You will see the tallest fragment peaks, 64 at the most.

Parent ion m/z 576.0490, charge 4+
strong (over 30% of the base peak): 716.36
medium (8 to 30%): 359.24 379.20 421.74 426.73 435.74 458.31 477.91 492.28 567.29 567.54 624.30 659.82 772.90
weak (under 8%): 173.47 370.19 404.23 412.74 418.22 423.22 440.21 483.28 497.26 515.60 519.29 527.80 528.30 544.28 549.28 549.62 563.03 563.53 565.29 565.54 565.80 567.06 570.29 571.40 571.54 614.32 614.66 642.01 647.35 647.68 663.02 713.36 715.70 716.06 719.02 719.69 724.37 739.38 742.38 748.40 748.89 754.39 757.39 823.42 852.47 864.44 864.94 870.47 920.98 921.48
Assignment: KVDGQQTIIAC(+57.02)IESHQFQAK
Chance of being right: 90%
Molecular formula: C99H161N29O32S
Mass error: +3.7 ppm
Explained intensity: 60%
Backbone bonds with an ion: 8 of 19
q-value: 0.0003
From protein: F-actin-capping protein subunit alpha-2 (Capza2, P47754)
Order taken from the database: K1-Q6, I12-E13, S14-A19
Matched peaks: 716.36 y12 2+; 435.74 b8 2+; 659.82 y11 2+; 426.73 b8-H2O 2+; 772.90 y13 2+; 492.28 b9 2+; 624.30 y10 2+; 477.91 y12 3+; 379.20 b7 2+; 870.47 b8; 757.39 b7; 823.42 y14 2+; 370.19 b7-H2O 2+; 527.80 b10 2+; 719.02 b19 3+; 483.28 b9-H2O 2+; 739.38 b7-H2O; 423.22 y7 2+; 515.60 y13 3+; 440.21 y11 3+; 571.54 precursor-H2O 4+; 549.62 y14 3+ isotope; 544.28 y9 2+; 852.47 b8-H2O; 549.28 y14 3+; 519.29 b10-NH3 2+

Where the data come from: Origin (species): Mus musculus. Conditions of this sample: run type: fraction series; strain: C57BL/6; material: cerebellum; extract: synaptosome fraction; treatment: DSSO cross-linking; fraction: SCX fraction 19. Digestion protease: trypsin. Instrument: LTQ Orbitrap Elite, CID.